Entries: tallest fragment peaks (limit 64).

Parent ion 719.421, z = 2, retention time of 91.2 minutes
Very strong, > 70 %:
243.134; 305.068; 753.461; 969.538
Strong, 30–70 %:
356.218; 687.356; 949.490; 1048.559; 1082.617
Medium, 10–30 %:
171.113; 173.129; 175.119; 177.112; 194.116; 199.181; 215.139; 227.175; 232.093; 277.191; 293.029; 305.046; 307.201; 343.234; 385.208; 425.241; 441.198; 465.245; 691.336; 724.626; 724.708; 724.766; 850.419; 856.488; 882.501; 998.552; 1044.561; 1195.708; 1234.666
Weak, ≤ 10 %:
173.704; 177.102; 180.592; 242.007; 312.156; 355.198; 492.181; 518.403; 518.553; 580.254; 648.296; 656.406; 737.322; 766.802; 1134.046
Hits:
  LEIISEPTGPLLR - 0.99
PTMs: none
Molecular formula: C65H112N16O20
Calculated monoisotopic mass: 1436.8239 Da
Backbone bonds with an ion: 7 of 12
Species: Mus musculus
Order taken from the database: L1-E2, T8-L12
Fragment ions:
* 175.119 = y1+
* 215.139 = a2+
* 243.134 = b2+
* 356.218 = b3+
* 656.406 = y6+
* 753.461 = y7+
* 882.501 = y8+
* 969.538 = y9+
* 1082.617 = y10+
* 1195.708 = y11+

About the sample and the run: Sample organism: Mus musculus. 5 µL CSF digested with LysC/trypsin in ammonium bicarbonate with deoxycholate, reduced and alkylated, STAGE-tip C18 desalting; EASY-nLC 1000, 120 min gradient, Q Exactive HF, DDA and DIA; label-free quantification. Sample conditions: material: cerebrospinal fluid. Cleavage enzyme: trypsin. Spectra were acquired by HCD fragmentation; the instrument was Q Exactive HF.